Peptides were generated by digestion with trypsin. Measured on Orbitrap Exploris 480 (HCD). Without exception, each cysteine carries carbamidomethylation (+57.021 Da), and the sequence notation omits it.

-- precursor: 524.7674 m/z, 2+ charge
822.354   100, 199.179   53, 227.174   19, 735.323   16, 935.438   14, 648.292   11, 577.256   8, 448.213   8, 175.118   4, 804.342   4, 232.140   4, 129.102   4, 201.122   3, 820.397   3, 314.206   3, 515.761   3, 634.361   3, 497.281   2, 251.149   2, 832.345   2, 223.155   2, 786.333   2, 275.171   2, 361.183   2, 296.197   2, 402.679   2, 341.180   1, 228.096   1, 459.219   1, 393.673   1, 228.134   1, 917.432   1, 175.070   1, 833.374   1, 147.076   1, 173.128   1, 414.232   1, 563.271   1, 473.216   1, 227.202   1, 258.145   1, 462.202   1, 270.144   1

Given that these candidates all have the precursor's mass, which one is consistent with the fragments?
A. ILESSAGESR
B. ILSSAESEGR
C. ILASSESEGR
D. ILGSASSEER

B; ILSSAESEGR.

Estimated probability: 99%
Peaks accounted for:
822.354	y8
199.179	a2
227.174	b2
735.323	y7
935.438	y9
648.292	y6
577.256	y5
448.213	y4
175.118	y1
804.342	y8-H2O
232.140	y2
201.122	int LS
314.206	b3
515.761	precursor-H2O^2+
361.183	y3
296.197	b3-H2O
402.679	y8-H2O^2+
459.219	y9-H2O^2+
917.432	y9-H2O
175.070	int SS
147.076	int SS-CO
173.128	int LS-CO